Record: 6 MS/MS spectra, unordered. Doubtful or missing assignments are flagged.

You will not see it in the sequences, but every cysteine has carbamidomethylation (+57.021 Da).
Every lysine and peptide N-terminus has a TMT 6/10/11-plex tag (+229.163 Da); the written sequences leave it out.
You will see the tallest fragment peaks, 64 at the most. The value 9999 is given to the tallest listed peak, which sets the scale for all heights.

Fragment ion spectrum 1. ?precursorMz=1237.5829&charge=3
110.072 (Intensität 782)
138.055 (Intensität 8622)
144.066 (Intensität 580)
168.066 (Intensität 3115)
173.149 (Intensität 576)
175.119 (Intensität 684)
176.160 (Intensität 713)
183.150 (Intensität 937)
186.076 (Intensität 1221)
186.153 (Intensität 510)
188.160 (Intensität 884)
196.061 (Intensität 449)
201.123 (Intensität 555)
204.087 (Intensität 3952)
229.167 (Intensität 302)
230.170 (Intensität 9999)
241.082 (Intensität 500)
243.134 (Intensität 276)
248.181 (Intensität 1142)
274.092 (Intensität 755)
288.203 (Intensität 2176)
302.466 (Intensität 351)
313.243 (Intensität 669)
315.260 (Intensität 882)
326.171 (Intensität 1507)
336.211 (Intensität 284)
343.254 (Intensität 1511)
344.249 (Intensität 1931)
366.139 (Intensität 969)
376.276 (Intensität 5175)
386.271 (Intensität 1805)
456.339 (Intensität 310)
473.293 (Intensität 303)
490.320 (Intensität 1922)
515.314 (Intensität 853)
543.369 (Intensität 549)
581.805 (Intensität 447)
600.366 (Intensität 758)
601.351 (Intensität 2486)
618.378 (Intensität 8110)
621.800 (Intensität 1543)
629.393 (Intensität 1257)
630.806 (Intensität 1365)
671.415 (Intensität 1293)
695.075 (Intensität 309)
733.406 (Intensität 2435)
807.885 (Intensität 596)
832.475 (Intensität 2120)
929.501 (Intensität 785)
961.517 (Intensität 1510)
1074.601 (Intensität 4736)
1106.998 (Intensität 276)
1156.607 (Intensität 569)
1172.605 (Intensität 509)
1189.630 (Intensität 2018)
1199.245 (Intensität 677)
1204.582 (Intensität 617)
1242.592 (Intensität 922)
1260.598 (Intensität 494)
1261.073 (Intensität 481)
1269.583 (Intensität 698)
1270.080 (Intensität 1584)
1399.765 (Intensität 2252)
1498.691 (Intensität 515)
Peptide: REREES[Phospho]EDELEEANGNNPIDIEVDQNK isolated at M+1 (98%)
Mods: phosphorylation on S6
Elemental formula: C143[13C]8H244N41[15N]2O63P
Measured neutral mass: 3709.727 Da (M+1 peak)
Stretches of unproven order: S6-N17, P18-I19
Assigned peaks:
110.072 (Intensität 782) <none>
138.055 (Intensität 8622) <none>
144.066 (Intensität 580) <none>
168.066 (Intensität 3115) <none>
173.149 (Intensität 576) <none>
175.119 (Intensität 684) <none>
176.160 (Intensität 713) <none>
183.150 (Intensität 937) <none>
186.076 (Intensität 1221) <none>
186.153 (Intensität 510) <none>
188.160 (Intensität 884) <none>
196.061 (Intensität 449) <none>
201.123 (Intensität 555) <none>
204.087 (Intensität 3952) <none>
229.167 (Intensität 302) <none>
230.170 (Intensität 9999) <intact tag>
241.082 (Intensität 500) <none>
243.134 (Intensität 276) <EL internal>
248.181 (Intensität 1142) <none>
274.092 (Intensität 755) <none>
288.203 (Intensität 2176) <none>
302.466 (Intensität 351) <none>
313.243 (Intensität 669) <none>
315.260 (Intensität 882) <none>
326.171 (Intensität 1507) <PID internal>
336.211 (Intensität 284) <b3^2>
343.254 (Intensität 1511) <none>
344.249 (Intensität 1931) <none>
366.139 (Intensität 969) <none>
376.276 (Intensität 5175) <y1>
386.271 (Intensität 1805) <b1>
456.339 (Intensität 310) <none>
473.293 (Intensität 303) <y2-NH3>
490.320 (Intensität 1922) <y2>
515.314 (Intensität 853) <b2>
543.369 (Intensität 549) <none>
581.805 (Intensität 447) <none>
600.366 (Intensität 758) <y3-H2O>
601.351 (Intensität 2486) <y3-NH3>
618.378 (Intensität 8110) <y3>
621.800 (Intensität 1543) <b8-H3PO4^2>
629.393 (Intensität 1257) <none>
630.806 (Intensität 1365) <none>
671.415 (Intensität 1293) <b3>
695.075 (Intensität 309) <none>
733.406 (Intensität 2435) <y4>
807.885 (Intensität 596) <none>
832.475 (Intensität 2120) <y5>
929.501 (Intensität 785) <b5>
961.517 (Intensität 1510) <y6>
1074.601 (Intensität 4736) <y7>
1106.998 (Intensität 276) <b17-H3PO4^2>
1156.607 (Intensität 569) <none>
1172.605 (Intensität 509) <y8-NH3>
1189.630 (Intensität 2018) <y8>
1199.245 (Intensität 677) <none>
1204.582 (Intensität 617) <parent-H3PO4^3>
1242.592 (Intensität 922) <b8-H3PO4>
1260.598 (Intensität 494) <none>
1261.073 (Intensität 481) <none>
1269.583 (Intensität 698) <b20-H3PO4^2>
1270.080 (Intensität 1584) <b20-H3PO4^2+i>
1399.765 (Intensität 2252) <y10>
1498.691 (Intensität 515) <none>

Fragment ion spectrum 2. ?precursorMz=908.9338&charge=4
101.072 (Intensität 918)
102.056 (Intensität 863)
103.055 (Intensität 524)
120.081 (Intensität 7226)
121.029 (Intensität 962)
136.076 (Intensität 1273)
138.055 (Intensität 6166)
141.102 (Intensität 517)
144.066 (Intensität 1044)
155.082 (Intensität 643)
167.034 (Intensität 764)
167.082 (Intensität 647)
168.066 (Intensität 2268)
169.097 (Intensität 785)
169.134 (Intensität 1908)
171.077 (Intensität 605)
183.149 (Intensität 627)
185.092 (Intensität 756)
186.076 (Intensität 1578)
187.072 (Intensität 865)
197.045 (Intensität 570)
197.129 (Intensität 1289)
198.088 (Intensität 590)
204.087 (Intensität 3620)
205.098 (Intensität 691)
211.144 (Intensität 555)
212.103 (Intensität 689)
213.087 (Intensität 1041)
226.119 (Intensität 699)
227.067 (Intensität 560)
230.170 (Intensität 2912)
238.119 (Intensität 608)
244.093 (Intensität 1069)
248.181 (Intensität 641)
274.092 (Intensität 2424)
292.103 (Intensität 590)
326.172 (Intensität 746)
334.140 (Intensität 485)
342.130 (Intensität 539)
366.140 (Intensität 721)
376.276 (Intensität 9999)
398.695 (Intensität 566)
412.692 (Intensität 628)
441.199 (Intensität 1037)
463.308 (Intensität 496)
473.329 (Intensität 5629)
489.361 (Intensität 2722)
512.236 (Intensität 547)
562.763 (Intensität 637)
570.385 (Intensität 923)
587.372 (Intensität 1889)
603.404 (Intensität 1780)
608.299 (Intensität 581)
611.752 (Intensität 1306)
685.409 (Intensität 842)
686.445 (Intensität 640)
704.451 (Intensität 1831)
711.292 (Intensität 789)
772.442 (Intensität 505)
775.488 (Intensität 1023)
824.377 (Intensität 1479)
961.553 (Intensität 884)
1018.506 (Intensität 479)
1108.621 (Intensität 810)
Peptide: not identified
Measured neutral mass: 3631.706 Da

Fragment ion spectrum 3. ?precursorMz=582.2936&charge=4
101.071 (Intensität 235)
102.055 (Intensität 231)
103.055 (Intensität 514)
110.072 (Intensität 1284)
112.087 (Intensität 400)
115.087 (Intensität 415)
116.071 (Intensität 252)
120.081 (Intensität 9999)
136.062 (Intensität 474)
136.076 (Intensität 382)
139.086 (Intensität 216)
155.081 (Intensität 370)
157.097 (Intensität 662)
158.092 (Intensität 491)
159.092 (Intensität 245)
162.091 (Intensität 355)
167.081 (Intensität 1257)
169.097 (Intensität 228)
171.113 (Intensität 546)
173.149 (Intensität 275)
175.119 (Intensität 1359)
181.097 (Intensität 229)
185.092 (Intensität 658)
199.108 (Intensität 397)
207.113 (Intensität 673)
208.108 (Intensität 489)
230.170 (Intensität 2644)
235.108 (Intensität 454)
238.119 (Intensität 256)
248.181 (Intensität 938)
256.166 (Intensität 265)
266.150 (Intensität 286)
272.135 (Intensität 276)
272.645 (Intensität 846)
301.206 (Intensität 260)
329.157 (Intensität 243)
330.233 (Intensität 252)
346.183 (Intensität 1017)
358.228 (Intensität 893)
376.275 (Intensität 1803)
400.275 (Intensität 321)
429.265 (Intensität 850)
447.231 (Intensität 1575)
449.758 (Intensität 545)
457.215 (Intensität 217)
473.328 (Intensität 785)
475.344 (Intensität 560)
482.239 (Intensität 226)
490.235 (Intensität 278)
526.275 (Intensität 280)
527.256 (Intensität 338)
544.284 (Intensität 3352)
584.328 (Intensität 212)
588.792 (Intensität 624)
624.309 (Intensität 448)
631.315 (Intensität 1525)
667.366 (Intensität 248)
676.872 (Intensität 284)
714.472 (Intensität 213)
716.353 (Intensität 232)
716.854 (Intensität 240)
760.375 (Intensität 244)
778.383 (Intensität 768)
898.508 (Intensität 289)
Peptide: QAPFRS[Phospho]PTAPSVFSPTGNR (95%)
Mods: phosphorylation on S6
Elemental formula: C97[13C]4H158N28[15N]O32P
Measured neutral mass: 2325.145 Da
Stretches of unproven order: P3-V12, G17-N18
Assigned peaks:
101.071 (Intensität 235) <imm. Q>
102.055 (Intensität 231) <none>
103.055 (Intensität 514) <none>
110.072 (Intensität 1284) <none>
112.087 (Intensität 400) <imm. R-NH3>
115.087 (Intensität 415) <none>
116.071 (Intensität 252) <none>
120.081 (Intensität 9999) <imm. F>
136.062 (Intensität 474) <none>
136.076 (Intensität 382) <none>
139.086 (Intensität 216) <none>
155.081 (Intensität 370) <none>
157.097 (Intensität 662) <PS-CO internal>
158.092 (Intensität 491) <y1-NH3>
159.092 (Intensität 245) <none>
162.091 (Intensität 355) <none>
167.081 (Intensität 1257) <PS-H2O internal>
169.097 (Intensität 228) <AP internal>
171.113 (Intensität 546) <PT-CO internal>
173.149 (Intensität 275) <none>
175.119 (Intensität 1359) <y1>
181.097 (Intensität 229) <PT-H2O internal>
185.092 (Intensität 658) <PS internal>
199.108 (Intensität 397) <PT internal>
207.113 (Intensität 673) <FS-CO internal>
208.108 (Intensität 489) <none>
230.170 (Intensität 2644) <intact tag>
235.108 (Intensität 454) <FS internal>
238.119 (Intensität 256) <none>
248.181 (Intensität 938) <none>
256.166 (Intensität 265) <none>
266.150 (Intensität 286) <none>
272.135 (Intensität 276) <y2-NH3>
272.645 (Intensität 846) <y5^2>
301.206 (Intensität 260) <none>
329.157 (Intensität 243) <y3-NH3>
330.233 (Intensität 252) <a1>
346.183 (Intensität 1017) <y3>
358.228 (Intensität 893) <b1>
376.275 (Intensität 1803) <none>
400.275 (Intensität 321) <none>
429.265 (Intensität 850) <b2>
447.231 (Intensität 1575) <y4>
449.758 (Intensität 545) <b6-H3PO4^2>
457.215 (Intensität 217) <none>
473.328 (Intensität 785) <none>
475.344 (Intensität 560) <none>
482.239 (Intensität 226) <none>
490.235 (Intensität 278) <b6-NH3^2>
526.275 (Intensität 280) <y5-H2O>
527.256 (Intensität 338) <y5-NH3>
544.284 (Intensität 3352) <y5>
584.328 (Intensität 212) <b9-H3PO4^2>
588.792 (Intensität 624) <b8-H2O^2>
624.309 (Intensität 448) <b9-H2O^2>
631.315 (Intensität 1525) <y6>
667.366 (Intensität 248) <none>
676.872 (Intensität 284) <none>
714.472 (Intensität 213) <none>
716.353 (Intensität 232) <b11-H2O^2>
716.854 (Intensität 240) <b11-H2O^2+i>
760.375 (Intensität 244) <y7-H2O>
778.383 (Intensität 768) <y7>
898.508 (Intensität 289) <b6-H3PO4>

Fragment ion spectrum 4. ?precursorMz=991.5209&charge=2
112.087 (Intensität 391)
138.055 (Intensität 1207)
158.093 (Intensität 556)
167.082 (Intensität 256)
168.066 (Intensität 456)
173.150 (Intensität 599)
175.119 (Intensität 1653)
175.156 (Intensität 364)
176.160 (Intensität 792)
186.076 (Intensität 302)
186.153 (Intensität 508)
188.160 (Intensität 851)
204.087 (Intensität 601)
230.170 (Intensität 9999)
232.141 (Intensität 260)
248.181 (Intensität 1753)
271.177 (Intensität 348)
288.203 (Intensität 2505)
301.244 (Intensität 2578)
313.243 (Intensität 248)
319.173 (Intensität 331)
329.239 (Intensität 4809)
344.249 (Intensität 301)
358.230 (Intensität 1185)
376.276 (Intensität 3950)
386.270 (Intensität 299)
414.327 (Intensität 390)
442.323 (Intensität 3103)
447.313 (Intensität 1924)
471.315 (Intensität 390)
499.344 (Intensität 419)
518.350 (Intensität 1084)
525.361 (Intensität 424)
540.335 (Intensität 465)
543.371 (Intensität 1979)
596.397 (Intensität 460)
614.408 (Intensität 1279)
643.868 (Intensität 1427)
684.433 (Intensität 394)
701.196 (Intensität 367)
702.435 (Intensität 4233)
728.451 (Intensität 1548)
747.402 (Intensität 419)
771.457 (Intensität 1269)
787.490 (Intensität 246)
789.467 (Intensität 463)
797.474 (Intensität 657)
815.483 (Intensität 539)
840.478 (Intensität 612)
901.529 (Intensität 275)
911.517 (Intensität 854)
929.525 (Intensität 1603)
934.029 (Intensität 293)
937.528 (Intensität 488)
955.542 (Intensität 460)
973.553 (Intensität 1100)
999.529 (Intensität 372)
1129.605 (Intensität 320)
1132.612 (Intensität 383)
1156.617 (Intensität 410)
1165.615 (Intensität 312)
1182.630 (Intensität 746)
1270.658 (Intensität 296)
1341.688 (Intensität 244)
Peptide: VLTANSNPSS[Phospho]PSAAK (60%); alternatively VLTANSNPS[Phospho]SPSAAK (40%)
The fragments leave the site open.
Measured neutral mass: 1981.027 Da
Assigned peaks for the leading candidate:
112.087 (Intensität 391) <none>
138.055 (Intensität 1207) <none>
158.093 (Intensität 556) <none>
167.082 (Intensität 256) <none>
168.066 (Intensität 456) <none>
173.150 (Intensität 599) <none>
175.119 (Intensität 1653) <none>
175.156 (Intensität 364) <none>
176.160 (Intensität 792) <none>
186.076 (Intensität 302) <none>
186.153 (Intensität 508) <none>
188.160 (Intensität 851) <none>
204.087 (Intensität 601) <none>
230.170 (Intensität 9999) <intact tag>
232.141 (Intensität 260) <none>
248.181 (Intensität 1753) <none>
271.177 (Intensität 348) <none>
288.203 (Intensität 2505) <none>
301.244 (Intensität 2578) <a1>
313.243 (Intensität 248) <none>
319.173 (Intensität 331) <none>
329.239 (Intensität 4809) <b1>
344.249 (Intensität 301) <none>
358.230 (Intensität 1185) <none>
376.276 (Intensität 3950) <y1>
386.270 (Intensität 299) <none>
414.327 (Intensität 390) <a2>
442.323 (Intensität 3103) <b2>
447.313 (Intensität 1924) <y2>
471.315 (Intensität 390) <none>
499.344 (Intensität 419) <none>
518.350 (Intensität 1084) <y3>
525.361 (Intensität 424) <b3-H2O>
540.335 (Intensität 465) <none>
543.371 (Intensität 1979) <b3>
596.397 (Intensität 460) <b4-H2O>
614.408 (Intensität 1279) <b4>
643.868 (Intensität 1427) <none>
684.433 (Intensität 394) <none>
701.196 (Intensität 367) <none>
702.435 (Intensität 4233) <y5>
728.451 (Intensität 1548) <b5>
747.402 (Intensität 419) <none>
771.457 (Intensität 1269) <y6-H3PO4>
787.490 (Intensität 246) <a6>
789.467 (Intensität 463) <none>
797.474 (Intensität 657) <b6-H2O>
815.483 (Intensität 539) <b6>
840.478 (Intensität 612) <none>
901.529 (Intensität 275) <a7>
911.517 (Intensität 854) <b7-H2O>
929.525 (Intensität 1603) <b7>
934.029 (Intensität 293) <none>
937.528 (Intensität 488) <none>
955.542 (Intensität 460) <y8-H3PO4>
973.553 (Intensität 1100) <none>
999.529 (Intensität 372) <none>
1129.605 (Intensität 320) <none>
1132.612 (Intensität 383) <none>
1156.617 (Intensität 410) <y10-H3PO4>
1165.615 (Intensität 312) <none>
1182.630 (Intensität 746) <b10-H3PO4>
1270.658 (Intensität 296) <y11-H3PO4>
1341.688 (Intensität 244) <y12-H3PO4>

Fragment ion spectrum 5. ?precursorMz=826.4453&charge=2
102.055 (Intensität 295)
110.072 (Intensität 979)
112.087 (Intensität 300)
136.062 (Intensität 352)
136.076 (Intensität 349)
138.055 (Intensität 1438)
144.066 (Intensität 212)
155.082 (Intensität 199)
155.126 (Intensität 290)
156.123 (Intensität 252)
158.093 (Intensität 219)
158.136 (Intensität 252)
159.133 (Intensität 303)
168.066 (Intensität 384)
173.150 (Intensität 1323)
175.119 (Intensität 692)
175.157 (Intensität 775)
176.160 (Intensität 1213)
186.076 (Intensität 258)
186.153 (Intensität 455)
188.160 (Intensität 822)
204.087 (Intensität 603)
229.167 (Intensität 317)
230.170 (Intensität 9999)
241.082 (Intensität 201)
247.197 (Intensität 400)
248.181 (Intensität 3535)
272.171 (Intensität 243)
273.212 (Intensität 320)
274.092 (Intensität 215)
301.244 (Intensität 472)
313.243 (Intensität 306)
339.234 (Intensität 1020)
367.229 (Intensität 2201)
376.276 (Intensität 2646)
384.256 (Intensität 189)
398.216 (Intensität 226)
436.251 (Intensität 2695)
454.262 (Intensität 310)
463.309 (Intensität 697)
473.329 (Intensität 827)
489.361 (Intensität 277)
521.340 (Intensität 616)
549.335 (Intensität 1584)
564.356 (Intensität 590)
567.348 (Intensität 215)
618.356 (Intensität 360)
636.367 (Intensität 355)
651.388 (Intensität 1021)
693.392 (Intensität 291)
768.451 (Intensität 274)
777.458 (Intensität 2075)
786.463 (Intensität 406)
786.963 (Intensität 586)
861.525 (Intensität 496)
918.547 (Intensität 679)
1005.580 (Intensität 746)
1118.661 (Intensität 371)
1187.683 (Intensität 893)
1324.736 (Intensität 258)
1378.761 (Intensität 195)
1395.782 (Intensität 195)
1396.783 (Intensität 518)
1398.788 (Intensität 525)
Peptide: HS[Phospho]ISGPISTSK (85%); alternatively HSIS[Phospho]GPISTSK (15%)
The fragments leave the site open.
Mods: phosphorylation on S2
Elemental formula: C63[13C]8H121N16[15N]2O24P
Measured neutral mass: 1650.876 Da
Stretches of unproven order: P6-I7
Assigned peaks for the leading candidate:
102.055 (Intensität 295) <none>
110.072 (Intensität 979) <imm. H>
112.087 (Intensität 300) <none>
136.062 (Intensität 352) <none>
136.076 (Intensität 349) <none>
138.055 (Intensität 1438) <none>
144.066 (Intensität 212) <none>
155.082 (Intensität 199) <none>
155.126 (Intensität 290) <none>
156.123 (Intensität 252) <none>
158.093 (Intensität 219) <none>
158.136 (Intensität 252) <none>
159.133 (Intensität 303) <none>
168.066 (Intensität 384) <none>
173.150 (Intensität 1323) <none>
175.119 (Intensität 692) <none>
175.157 (Intensität 775) <none>
176.160 (Intensität 1213) <none>
186.076 (Intensität 258) <none>
186.153 (Intensität 455) <none>
188.160 (Intensität 822) <none>
204.087 (Intensität 603) <none>
229.167 (Intensität 317) <none>
230.170 (Intensität 9999) <intact tag>
241.082 (Intensität 201) <none>
247.197 (Intensität 400) <none>
248.181 (Intensität 3535) <none>
272.171 (Intensität 243) <none>
273.212 (Intensität 320) <none>
274.092 (Intensität 215) <none>
301.244 (Intensität 472) <none>
313.243 (Intensität 306) <none>
339.234 (Intensität 1020) <a1>
367.229 (Intensität 2201) <b1>
376.276 (Intensität 2646) <y1>
384.256 (Intensität 189) <none>
398.216 (Intensität 226) <none>
436.251 (Intensität 2695) <b2-H3PO4>
454.262 (Intensität 310) <none>
463.309 (Intensität 697) <y2>
473.329 (Intensität 827) <none>
489.361 (Intensität 277) <none>
521.340 (Intensität 616) <none>
549.335 (Intensität 1584) <b3-H3PO4>
564.356 (Intensität 590) <y3>
567.348 (Intensität 215) <none>
618.356 (Intensität 360) <none>
636.367 (Intensität 355) <b4-H3PO4>
651.388 (Intensität 1021) <y4>
693.392 (Intensität 291) <b5-H3PO4>
768.451 (Intensität 274) <none>
777.458 (Intensität 2075) <parent-H3PO4^2>
786.463 (Intensität 406) <none>
786.963 (Intensität 586) <none>
861.525 (Intensität 496) <y6>
918.547 (Intensität 679) <y7>
1005.580 (Intensität 746) <y8>
1118.661 (Intensität 371) <y9>
1187.683 (Intensität 893) <y10-H3PO4>
1324.736 (Intensität 258) <none>
1378.761 (Intensität 195) <none>
1395.782 (Intensität 195) <none>
1396.783 (Intensität 518) <none>
1398.788 (Intensität 525) <none>

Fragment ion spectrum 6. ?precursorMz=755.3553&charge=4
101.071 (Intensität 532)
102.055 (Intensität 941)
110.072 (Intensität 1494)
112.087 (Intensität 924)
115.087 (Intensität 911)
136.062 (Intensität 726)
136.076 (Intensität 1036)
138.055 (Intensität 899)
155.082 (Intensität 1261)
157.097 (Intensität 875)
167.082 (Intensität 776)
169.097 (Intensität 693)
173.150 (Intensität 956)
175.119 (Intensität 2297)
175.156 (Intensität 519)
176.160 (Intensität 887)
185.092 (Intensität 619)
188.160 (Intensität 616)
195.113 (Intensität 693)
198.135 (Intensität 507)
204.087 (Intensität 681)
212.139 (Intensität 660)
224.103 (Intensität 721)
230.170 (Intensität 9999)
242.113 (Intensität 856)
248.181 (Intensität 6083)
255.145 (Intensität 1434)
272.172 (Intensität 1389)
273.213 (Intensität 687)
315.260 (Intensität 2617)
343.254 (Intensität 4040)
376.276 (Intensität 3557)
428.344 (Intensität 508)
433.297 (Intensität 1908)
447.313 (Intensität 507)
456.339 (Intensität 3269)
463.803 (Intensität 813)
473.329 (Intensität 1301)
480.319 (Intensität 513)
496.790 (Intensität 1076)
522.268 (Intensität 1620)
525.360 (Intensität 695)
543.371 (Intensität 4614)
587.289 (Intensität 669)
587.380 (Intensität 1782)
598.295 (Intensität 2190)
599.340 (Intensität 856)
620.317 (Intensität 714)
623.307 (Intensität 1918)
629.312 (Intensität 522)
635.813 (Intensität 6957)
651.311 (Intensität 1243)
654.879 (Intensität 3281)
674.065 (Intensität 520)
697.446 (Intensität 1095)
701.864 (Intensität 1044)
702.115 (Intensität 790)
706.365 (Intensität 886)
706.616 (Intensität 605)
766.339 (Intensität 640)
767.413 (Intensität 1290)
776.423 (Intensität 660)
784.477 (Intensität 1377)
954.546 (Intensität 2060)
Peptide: no reliable match
Measured neutral mass: 3017.392 Da

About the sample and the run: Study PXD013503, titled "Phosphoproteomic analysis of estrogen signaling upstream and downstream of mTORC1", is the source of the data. Sample organism: Homo sapiens. MS used: Q Exactive.